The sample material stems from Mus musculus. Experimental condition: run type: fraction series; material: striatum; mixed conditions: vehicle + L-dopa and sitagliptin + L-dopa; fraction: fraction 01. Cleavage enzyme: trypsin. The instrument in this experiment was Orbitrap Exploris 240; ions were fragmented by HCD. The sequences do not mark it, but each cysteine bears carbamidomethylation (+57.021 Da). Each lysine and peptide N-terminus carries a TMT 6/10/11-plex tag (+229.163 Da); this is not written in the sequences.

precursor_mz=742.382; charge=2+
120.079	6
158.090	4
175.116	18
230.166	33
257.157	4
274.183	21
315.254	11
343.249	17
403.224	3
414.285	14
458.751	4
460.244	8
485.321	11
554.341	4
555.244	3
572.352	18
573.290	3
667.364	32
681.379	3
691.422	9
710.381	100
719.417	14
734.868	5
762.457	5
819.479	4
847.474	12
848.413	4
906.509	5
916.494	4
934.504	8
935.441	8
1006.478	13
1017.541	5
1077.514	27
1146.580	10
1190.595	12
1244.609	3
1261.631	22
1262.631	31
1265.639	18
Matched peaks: precursor-CH4SO++ 710.381, cleaved tag 230.166, y10-CH4SO+ 1077.514, y2+ 274.183, b4+ 572.352, y1+ 175.116, b1+ 343.249, b5+ 719.417, b2+ 414.285, y9-CH4SO+ 1006.478, b6+ 847.474, b3+ 485.321, a1+ 315.254, b9-CH4SO+ 1146.580, a5+ 691.422, y8-CH4SO+ 935.441, b7+ 934.504, imm(F) 120.079, b8-CH4SO+ 1017.541, a7+ 906.509, y7-CH4SO+ 848.413, y2-NH3+ 257.157, a6+ 819.479, y1-NH3+ 158.090, b7-H2O+ 916.494, b4-H2O+ 554.341, y3+ 403.224, y5-CH4SO+ 573.290
Plausible peptides:
1. LAASFQSM[+15.9949]EVR	0.99
Modifications: oxidation on M8
Calculated mass: 1482.7704 Da
Bond coverage: 10 of 10
Measured neutral mass: 1482.749 Da